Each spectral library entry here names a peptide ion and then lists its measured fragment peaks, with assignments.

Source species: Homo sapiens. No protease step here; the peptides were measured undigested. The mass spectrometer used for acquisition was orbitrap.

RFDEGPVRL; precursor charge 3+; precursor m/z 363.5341
84.043	16	E-H2O immonium
85.030	1	?
86.097	8	L/I immonium
88.040	3	D immonium
102.056	26	E immonium
105.444	1	?
112.088	6	R-NH3 immonium
120.082	3	F immonium
127.087	6	internal GP-CO
130.050	3	?
132.102	2	y1
138.594	1	?
155.082	3	internal GP
169.134	4	internal PV-CO
175.119	1	?
186.125	3	?
197.129	1	internal PV
216.896	4	?
226.082	1	?
228.622	2	?
239.151	2	?
251.624	2	?
265.624	1	b4-H2O++
271.129	2	?
271.176	4	y5++
274.188	7	?
276.182	3	a2
288.204	11	y2
304.178	9	b2
317.245	7	?
321.203	1	?
347.219	4	?
353.229	3	internal PVR
370.245	1	y3-NH3
371.241	14	?
387.273	43	y3
401.193	2	?
402.180	4	b3-NH3
418.220	1	?
419.205	84	b3
428.262	5	?
467.299	1	y4-NH3
484.326	100	y4
503.230	1	?
520.251	7	a4
530.238	2	b4-H2O
541.347	17	y5
548.247	28	b4
569.245	4	?
577.270	3	a5
587.257	6	b5-H2O
605.268	14	b5
652.381	1	y6-H2O
853.151	1	?
Match confidence: high

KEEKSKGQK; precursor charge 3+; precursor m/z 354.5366
74.061	2	y1++
84.045	5	E-H2O immonium
84.082	100	K-NH3 immonium
86.097	7	?
87.045	2	?
91.058	32	?
102.055	6	E immonium
104.071	3	?
110.072	7	?
118.087	5	?
122.082	2	?
129.103	41	y1-H2O
136.076	18	?
165.055	2	?
182.080	3	?
196.145	2	?
197.130	6	?
213.124	5	?
218.739	4	?
231.622	6	?
240.135	11	b2-H2O
240.627	3	?
241.119	6	b2-NH3
268.979	5	?
284.142	2	?
285.011	48	?
293.148	4	b5-NH3++
303.021	13	?
307.207	3	?
315.839	14	?
331.172	3	?
336.160	3	?
337.182	2	?
338.212	4	y6++
339.527	2	?
343.193	2	?
343.520	3	?
346.690	3	?
370.162	3	b3-NH3
373.082	15	?
373.256	6	?
385.712	2	?
387.193	3	b3
408.716	3	?
411.211	2	?
418.741	2	?
448.251	2	?
449.248	8	b8-H2O++
460.289	28	y4
477.280	2	?
511.306	2	?
529.314	7	y5-H2O
547.322	48	y5
675.414	4	y6
786.451	12	y7-H2O
881.489	9	?
915.491	55	b8
927.490	5	?
933.501	12	y8
945.497	6	?
947.271	2	?
1026.566	21	?
1044.569	80	?
1060.596	59	?
Match confidence: high

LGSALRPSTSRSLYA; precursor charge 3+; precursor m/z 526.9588
136.076	3	Y immonium
143.118	2	a2
171.113	4	b2
201.123	2	internal SL
253.118	1	y2
439.101	1	?
711.306	1	?
824.396	1	?
981.498	5	y9
1213.661	1	b12
1250.687	8	y11
1321.721	8	y12
1326.749	1	b13
1337.720	1	?
1376.730	3	?
1390.742	2	y13-H2O
1394.741	3	?
1408.753	44	y13
1447.764	18	y14-H2O
1461.807	1	?
1465.776	100	y14
1560.844	1	?
Match confidence: high